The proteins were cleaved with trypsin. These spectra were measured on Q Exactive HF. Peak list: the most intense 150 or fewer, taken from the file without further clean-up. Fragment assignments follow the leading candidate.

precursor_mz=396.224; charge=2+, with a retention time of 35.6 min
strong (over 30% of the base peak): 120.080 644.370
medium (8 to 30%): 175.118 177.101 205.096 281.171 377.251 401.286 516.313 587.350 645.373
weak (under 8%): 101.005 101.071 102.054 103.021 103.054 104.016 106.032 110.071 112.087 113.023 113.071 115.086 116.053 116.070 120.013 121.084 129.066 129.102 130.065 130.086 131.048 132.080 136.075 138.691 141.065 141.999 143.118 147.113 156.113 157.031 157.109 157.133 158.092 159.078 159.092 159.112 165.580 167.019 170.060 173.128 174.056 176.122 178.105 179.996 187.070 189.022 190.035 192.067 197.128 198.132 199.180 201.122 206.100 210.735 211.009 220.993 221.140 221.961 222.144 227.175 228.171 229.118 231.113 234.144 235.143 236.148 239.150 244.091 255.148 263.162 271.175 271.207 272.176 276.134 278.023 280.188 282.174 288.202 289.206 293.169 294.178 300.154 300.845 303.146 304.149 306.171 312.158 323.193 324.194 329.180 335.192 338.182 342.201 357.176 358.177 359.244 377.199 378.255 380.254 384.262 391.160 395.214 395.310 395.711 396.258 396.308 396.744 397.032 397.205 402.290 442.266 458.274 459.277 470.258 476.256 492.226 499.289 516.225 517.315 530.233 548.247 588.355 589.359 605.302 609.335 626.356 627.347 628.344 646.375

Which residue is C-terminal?
Arginine (R).

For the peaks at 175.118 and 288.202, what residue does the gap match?
The gap equals 113.084 and corresponds to leucine or isoleucine (L/I), which has a residue mass of 113.084.

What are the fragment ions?
101.071 (GA-CO internal) | 112.087 (immonium R-NH3) | 120.080 (immonium F) | 121.084 (immonium F iso1) | 129.066 (GA internal) | 157.109 (y1-H2O) | 158.092 (y1-NH3) | 159.078 (AD-CO internal) | 175.118 (y1) | 176.122 (y1 iso1) | 177.101 (a2) | 178.105 (a2 iso1) | 187.070 (AD internal) | 199.180 (IL-CO internal) | 201.122 (DI-CO internal) | 205.096 (b2) | 206.100 (b2 iso1) | 227.175 (IL internal) | 229.118 (DI internal) | 244.091 (GAD internal) | 271.175 (y2-NH3) | 272.176 (y2-NH3 iso1) | 276.134 (b3) | 288.202 (y2) | 289.206 (y2 iso1) | 294.178 (y5^2) | 300.154 (ADI internal) | 342.201 (DIL internal) | 357.176 (GADI internal) | 358.177 (GADI internal iso1) | 384.262 (y3-NH3) | 391.160 (b4) | 401.286 (y3) | 402.290 (y3 iso1) | 499.289 (y4-NH3) | 516.313 (y4) | 517.315 (y4 iso1) | 587.350 (y5) | 588.355 (y5 iso1) | 589.359 (y5 iso2) | 626.356 (y6-H2O) | 627.347 (y6-NH3) | 644.370 (y6) | 645.373 (y6 iso1) | 646.375 (y6 iso2)

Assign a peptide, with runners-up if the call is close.
#1 FGADILR 98%

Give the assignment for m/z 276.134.
What appears at m/z 276.134 is b3, namely the first 3 residues (FGA), charge 1+.

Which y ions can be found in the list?
y1, y2, y3, y4, y5 and y6.